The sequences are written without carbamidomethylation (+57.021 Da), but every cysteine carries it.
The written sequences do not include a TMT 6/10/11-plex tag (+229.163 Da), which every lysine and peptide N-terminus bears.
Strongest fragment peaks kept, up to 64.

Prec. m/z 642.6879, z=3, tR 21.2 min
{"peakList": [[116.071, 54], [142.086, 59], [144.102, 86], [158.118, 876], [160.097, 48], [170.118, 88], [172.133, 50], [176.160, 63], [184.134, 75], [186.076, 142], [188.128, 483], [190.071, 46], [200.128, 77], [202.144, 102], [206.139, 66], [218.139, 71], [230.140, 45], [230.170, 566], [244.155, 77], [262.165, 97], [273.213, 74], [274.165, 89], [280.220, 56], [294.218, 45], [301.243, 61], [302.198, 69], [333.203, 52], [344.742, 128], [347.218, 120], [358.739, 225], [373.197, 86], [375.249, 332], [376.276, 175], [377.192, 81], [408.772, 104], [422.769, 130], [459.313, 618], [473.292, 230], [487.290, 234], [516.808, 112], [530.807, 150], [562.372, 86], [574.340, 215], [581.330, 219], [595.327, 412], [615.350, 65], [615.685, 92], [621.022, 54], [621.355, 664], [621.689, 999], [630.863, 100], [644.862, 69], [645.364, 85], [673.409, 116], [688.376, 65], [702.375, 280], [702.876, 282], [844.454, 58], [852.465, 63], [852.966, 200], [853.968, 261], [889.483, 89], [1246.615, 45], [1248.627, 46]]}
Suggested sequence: KEQESEVDM(+15.99)K [very strong]
Modified residues: oxidation on M9
Formula: C73[13C]12H143N16[15N]3O28S
Monoisotopic mass: 1925.0384 Da
Explained intensity: 49%
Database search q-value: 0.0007
Order not fixed by the main ion series: none
Matched peaks: {"y1 +K": 376.276, "b1++ +K": 294.218, "b2++ +E": 358.739, "b3++ +Q": 422.769, "b4++ +E": 487.290, "b5++ +S": 530.807, "b6++ +E": 595.327, "b7++ +V": 644.862, "b8++ +D": 702.375, "y2-CH4SO": 459.313, "y3-CH4SO": 574.340, "y4-CH4SO": 673.409, "y6-CH4SO": 889.483, "p-CH4SO+++": 621.355, "intact tag": 230.170, "p-CH4SO+++ 13C": 621.689, "b7++ 13C": 645.364, "b8++ 13C": 702.876}

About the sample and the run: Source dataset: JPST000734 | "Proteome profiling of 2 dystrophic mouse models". The sample was prepared from Mus musculus. The sample: strain: C57BL/6 background; material: tibialis anterior muscle; health: mixed: healthy and Duchenne muscular dystrophy models; time: 16 weeks of age; multiplexed genotypes: wild type, mdx, mdx52 (3 mice each); fraction: IEF fraction 47. Digest: trypsin. Peptides were fragmented with HCD and the spectra were recorded on Q Exactive.